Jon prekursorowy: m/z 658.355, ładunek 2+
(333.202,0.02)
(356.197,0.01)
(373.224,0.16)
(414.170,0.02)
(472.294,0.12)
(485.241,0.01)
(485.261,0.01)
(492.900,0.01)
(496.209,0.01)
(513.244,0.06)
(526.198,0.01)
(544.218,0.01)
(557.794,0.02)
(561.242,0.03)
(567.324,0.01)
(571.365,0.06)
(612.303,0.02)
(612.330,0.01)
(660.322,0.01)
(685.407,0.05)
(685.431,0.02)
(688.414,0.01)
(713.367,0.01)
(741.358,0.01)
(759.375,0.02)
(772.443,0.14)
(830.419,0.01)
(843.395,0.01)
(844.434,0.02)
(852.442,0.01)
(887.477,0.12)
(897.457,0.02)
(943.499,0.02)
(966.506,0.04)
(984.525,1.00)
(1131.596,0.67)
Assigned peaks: [(373.224, "y3+ +PTR"), (472.294, "y4+ +V"), (571.365, "y5+ +V"), (685.407, "y6+ +N"), (772.443, "y7+ +S"), (887.477, "y8+ +D"), (984.525, "y9+ +P"), (1131.596, "y10+ +F"), (844.434, "b8+"), (943.499, "b9+ +V"), (356.197, "y3-NH3+"), (966.506, "y9-H2O+"), (414.170, "int. PDSN"), (612.303, "int. PDSNVV")]
Assignment: AIFPDSNVVPTR
P(correct): 99%
Monoisotopic mass: 1314.6932 Da
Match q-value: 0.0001

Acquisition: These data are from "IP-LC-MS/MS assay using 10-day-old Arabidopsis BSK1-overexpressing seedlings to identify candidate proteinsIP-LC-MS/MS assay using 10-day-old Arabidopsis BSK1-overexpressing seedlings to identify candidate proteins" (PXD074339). Derived from Arabidopsis thaliana. The sample: material: seedlings; time: 10 days; extract: anti-GFP immunoprecipitation. The peptides result from digestion with trypsin. Note that the data were acquired on timsTOF Pro with CID fragmentation.